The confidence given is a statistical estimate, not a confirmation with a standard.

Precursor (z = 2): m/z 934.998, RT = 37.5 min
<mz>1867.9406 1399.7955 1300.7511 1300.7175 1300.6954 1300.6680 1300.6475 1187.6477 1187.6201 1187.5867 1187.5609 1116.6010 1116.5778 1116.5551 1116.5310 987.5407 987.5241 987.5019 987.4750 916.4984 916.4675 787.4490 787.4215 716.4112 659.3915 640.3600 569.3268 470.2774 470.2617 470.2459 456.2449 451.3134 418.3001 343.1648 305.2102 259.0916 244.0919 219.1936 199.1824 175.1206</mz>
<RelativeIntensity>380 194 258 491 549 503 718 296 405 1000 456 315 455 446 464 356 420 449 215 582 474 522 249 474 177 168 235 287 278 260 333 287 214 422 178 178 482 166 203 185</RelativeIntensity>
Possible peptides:
  LINEVLAEAEAGGSGIVAR (prob. 99%)
Modifications: none | Chemical formula: C80H137N23O28 | Theoretical neutral mass: 1868.0003 Da | Explained intensity: 37% | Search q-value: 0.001 | Order not fixed by the main ion series: L1-E4, G13-A18
Ion assignments: 175.1206 y1; 199.1824 a2; 343.1648 int(NEV); 470.2617 b4; 569.3268 b5; 659.3915 y7; 716.4112 y8; 787.4490 y9; 916.4984 y10; 987.5241 y11; 1116.5551 y12; 1187.5867 y13; 1300.6954 y14

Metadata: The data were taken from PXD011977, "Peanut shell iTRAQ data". The sample under study is from Arachis hypogaea. Conditions of this sample: run type: fraction series; material: shell; extract: high-pH reversed-phase peptide fraction; itraq channels: mixed treatment conditions. Cleavage enzyme: trypsin. Tandem mass spectra were obtained on TripleTOF 5600.